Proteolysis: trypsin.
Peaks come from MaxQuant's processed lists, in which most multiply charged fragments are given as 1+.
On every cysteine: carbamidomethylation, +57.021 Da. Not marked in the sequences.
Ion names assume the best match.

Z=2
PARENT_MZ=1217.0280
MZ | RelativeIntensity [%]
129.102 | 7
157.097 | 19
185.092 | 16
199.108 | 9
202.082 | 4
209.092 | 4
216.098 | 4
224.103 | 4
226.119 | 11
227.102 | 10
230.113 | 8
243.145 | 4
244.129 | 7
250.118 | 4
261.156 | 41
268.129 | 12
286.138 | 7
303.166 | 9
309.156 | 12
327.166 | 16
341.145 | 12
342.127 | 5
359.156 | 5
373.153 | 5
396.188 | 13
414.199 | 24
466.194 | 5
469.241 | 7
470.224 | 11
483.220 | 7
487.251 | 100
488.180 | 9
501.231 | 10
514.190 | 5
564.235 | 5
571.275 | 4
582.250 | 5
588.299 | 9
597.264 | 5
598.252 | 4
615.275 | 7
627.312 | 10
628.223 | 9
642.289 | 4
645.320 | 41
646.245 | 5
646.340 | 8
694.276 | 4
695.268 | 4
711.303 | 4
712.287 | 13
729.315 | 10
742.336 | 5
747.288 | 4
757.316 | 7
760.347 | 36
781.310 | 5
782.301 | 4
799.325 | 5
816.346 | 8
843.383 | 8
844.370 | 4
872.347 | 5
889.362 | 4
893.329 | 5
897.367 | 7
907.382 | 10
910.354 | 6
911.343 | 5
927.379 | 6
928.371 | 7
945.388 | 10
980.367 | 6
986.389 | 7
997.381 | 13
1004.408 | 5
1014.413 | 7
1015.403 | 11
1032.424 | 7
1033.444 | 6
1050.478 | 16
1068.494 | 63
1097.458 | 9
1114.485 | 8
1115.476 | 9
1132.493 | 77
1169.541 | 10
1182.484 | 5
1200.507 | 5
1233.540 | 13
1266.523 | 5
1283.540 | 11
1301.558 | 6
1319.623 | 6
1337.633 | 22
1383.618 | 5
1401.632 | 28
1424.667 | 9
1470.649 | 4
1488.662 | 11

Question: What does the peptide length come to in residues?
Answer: 23 residues long.

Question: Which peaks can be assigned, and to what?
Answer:
y2 +NK: 261.16
y4 +PE: 487.25
y5 +T: 588.30
y6 +G: 645.32
y7 +N(+0.98): 760.35
y8 +M(+15.99): 907.38
y10 +PQ: 1132.49
y11 +T: 1233.54
y13 +PA: 1401.63
y14 +S: 1488.66
b2 +SP: 185.09
b3 +T: 286.14
b4 +Q: 414.20
b5 +S: 501.23
b6 +N: 615.28
b7 +N: 729.32
b8 +S: 816.35
b9 +E: 945.39
b10 +S: 1032.42
b12 +PA: 1200.51
b13 +T: 1301.56
y1-H2O: 129.10
y2-H2O: 243.15
y2-NH3: 244.13
y4-H2O: 469.24
y4-NH3: 470.22
y5-NH3: 571.28
y6-H2O: 627.31
y7-H2O: 742.34
y8-CH4SO: 843.38
y10-CH4SO: 1068.49
y10-H2O: 1114.49
y10-NH3: 1115.48
y11-CH4SO: 1169.54
y13-CH4SO: 1337.63
y13-H2O: 1383.62
y14-CH4SO: 1424.67
y14-H2O: 1470.65
b3-H2O: 268.13
b4-H2O: 396.19
b5-H2O: 483.22
b6-H2O: 597.26
b6-NH3: 598.25
b7-H2O: 711.30
b7-NH3: 712.29
b8-NH3: 799.33
b9-H2O: 927.38
b9-NH3: 928.37
b10-H2O: 1014.41
b10-NH3: 1015.40
b13-H2O: 1283.54
a2: 157.10
PT internal: 199.11
SN internal: 202.08
PE-H2O internal: 209.09
QS internal: 216.10
PQ internal: 226.12
PE internal: 227.10
TQ internal: 230.11
PTQ-H2O internal: 309.16
PTQ internal: 327.17
PEN internal: 341.15
PQM(+15.99) internal: 373.15
PQM(+15.99)N(+0.98) internal: 488.18
PATPQM(+15.99) internal: 642.29
PQM(+15.99)N(+0.98)GT internal: 646.25

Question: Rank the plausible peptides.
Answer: SPTQSNNSESPATPQM(+15.99)N(+0.98)GTPENK - confident

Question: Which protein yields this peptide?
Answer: dynamin GTPase (LOC118263432, A0A9R0EG56, Spodoptera frugiperda), residues 581 to 603; the same sequence is also encoded elsewhere (other genes: 2).

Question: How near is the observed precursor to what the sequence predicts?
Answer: The m/z calculates to 1217.0272, so the error is +0.7 ppm.

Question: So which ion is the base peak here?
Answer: The signal at m/z 487.251 is annotated y4: the last 4 residues (PENK), charge 1+.